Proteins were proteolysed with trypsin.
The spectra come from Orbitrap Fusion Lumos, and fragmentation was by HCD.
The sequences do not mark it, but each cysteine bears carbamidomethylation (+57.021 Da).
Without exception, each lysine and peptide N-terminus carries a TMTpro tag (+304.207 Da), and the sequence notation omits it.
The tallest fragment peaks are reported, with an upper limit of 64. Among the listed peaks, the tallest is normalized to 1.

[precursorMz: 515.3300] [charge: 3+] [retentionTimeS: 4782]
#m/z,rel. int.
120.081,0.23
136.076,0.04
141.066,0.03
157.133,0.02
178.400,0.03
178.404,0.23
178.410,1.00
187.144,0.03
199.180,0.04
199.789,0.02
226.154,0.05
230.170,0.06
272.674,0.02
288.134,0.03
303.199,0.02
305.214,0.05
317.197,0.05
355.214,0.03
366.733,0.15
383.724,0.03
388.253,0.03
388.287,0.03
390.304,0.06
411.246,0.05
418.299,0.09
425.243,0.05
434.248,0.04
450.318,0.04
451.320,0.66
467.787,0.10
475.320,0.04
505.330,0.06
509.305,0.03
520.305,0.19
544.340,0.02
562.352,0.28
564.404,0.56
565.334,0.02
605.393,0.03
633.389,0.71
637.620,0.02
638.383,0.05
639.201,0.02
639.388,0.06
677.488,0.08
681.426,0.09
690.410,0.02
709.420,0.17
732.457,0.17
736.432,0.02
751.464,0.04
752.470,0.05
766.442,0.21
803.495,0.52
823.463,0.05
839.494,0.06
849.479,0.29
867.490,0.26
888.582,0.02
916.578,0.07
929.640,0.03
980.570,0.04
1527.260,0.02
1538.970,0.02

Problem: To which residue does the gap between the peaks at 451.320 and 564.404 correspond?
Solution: The observed gap, 113.084, agrees with the residue mass of leucine or isoleucine (L/I), 113.084.

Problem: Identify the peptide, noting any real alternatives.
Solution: ISGFGTLLK
Confidence: high, 99%

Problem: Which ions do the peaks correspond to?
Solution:
* 451.320 = y1
* 564.404 = y2
* 849.479 = b6-H2O
* 562.352 = b3
* 867.490 = b6
* 120.081 = F immonium
* 766.442 = b5
* 709.420 = b4
* 418.299 = b1
* 681.426 = a4
* 677.488 = y3
* 839.494 = a6
* 390.304 = a1
* 505.330 = b2
* 305.214 = cleaved tag
* 980.570 = b7
* 544.340 = b3-H2O